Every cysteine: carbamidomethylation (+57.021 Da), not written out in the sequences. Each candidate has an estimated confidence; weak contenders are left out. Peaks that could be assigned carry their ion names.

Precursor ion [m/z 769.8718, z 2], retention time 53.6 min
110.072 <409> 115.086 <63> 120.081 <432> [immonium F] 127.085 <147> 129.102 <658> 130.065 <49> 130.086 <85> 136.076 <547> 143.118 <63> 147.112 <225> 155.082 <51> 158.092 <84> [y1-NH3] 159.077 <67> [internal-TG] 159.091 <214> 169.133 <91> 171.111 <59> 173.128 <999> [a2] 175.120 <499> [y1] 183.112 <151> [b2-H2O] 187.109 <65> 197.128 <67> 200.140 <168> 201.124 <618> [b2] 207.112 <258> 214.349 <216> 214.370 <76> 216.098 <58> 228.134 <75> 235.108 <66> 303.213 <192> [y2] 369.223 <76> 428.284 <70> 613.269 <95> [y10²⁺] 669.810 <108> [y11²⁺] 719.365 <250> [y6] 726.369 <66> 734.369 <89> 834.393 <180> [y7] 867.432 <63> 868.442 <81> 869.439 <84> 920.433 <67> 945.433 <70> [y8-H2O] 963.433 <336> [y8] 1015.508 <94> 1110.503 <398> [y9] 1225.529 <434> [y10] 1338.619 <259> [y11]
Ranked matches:
- SILDFEDETGEKR, high, 99%
Modified residues: none; Explained intensity: 54%; Cleavages seen: 8 of 12; Neutral mass: 1537.729 Da

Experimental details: Organism(s): Dreissena polymorpha. Proteolytic enzyme: trypsin. Tandem mass spectra were obtained on Q Exactive.